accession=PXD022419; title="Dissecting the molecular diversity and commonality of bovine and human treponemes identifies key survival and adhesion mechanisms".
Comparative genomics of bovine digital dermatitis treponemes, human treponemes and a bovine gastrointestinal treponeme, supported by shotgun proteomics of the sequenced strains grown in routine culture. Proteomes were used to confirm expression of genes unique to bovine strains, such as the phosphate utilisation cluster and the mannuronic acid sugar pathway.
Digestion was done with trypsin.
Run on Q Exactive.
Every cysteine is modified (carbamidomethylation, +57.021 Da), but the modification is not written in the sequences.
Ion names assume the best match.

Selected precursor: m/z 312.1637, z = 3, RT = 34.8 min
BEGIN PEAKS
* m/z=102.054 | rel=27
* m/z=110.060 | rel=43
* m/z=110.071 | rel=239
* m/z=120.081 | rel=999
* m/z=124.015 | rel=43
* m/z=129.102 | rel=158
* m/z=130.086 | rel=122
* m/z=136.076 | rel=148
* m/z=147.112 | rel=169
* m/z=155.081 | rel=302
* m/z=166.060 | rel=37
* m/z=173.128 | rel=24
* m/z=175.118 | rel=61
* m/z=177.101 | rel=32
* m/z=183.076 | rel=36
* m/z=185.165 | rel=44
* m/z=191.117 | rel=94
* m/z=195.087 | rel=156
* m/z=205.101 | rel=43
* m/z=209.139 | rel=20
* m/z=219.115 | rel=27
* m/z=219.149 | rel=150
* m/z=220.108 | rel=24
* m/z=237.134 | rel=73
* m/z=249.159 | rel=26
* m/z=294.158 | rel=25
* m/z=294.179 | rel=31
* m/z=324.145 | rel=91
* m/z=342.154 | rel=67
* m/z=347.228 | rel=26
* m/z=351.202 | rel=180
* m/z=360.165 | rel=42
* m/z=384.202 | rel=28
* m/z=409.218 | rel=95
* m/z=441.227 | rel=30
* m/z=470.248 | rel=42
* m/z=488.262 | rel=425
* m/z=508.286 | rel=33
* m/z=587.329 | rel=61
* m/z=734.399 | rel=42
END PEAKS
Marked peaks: imm. F = 120.081, y4 = 488.262, imm. H = 110.071, y3 = 351.202, y1 = 147.112, y1-H2O = 129.102, internal HG = 195.087, y1-NH3 = 130.086, internal AF-CO = 191.117, internal VH = 237.134, internal HGF = 342.154, y5 = 587.329, y6 = 734.399, y4-H2O = 470.248, b2-H2O = 183.076, y2 = 294.179, internal FVHG = 441.227, internal FVH = 384.202, a1 = 102.054, internal AF = 219.115, internal VHG = 294.158, internal VH-CO = 209.139
Likeliest peptide: EAFVHGFK
Conf.: confident
Elemental formula: C45H63N11O11; Error: -1.7 ppm; Matched intensity: 71%; Residues whose order the peaks leave open: E1-A2